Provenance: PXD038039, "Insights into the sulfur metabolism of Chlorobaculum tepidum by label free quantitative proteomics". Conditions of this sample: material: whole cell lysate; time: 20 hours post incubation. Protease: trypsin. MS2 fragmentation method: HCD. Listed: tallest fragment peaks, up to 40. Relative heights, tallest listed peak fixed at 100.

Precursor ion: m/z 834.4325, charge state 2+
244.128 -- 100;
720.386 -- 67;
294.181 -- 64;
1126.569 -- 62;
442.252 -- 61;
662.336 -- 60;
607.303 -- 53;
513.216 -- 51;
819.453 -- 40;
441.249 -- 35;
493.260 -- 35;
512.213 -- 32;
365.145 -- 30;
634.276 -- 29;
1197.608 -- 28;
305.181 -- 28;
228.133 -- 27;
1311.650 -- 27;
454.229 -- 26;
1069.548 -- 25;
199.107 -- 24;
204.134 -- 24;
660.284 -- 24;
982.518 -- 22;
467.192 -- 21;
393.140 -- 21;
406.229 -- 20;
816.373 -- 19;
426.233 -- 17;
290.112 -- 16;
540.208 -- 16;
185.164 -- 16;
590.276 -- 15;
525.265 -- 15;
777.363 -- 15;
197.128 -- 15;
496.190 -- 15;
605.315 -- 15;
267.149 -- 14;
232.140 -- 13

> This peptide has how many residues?
17 residues.

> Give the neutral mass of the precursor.
The neutral mass is 1666.850 Da, from (m/z − 1.00728) × 2.

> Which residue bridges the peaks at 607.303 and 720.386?
The residue mass of leucine or isoleucine (L/I) is 113.084, which matches the gap of 113.083.

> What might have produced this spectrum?
SGVLNAGSYVLNSTTGK 99%

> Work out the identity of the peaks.
y2 (204.13), int. LN (228.13), b3 (244.13), y3 (305.18), y4 (406.23), b5-NH3 (454.23), y5 (493.26), b6-NH3 (525.27), y6-NH3 (590.28), y6 (607.30), y7 (720.39), y8 (819.45), y9 (982.52), y10 (1069.55), y11 (1126.57), y12 (1197.61), y13 (1311.65)

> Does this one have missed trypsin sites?
None.

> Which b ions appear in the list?
b3.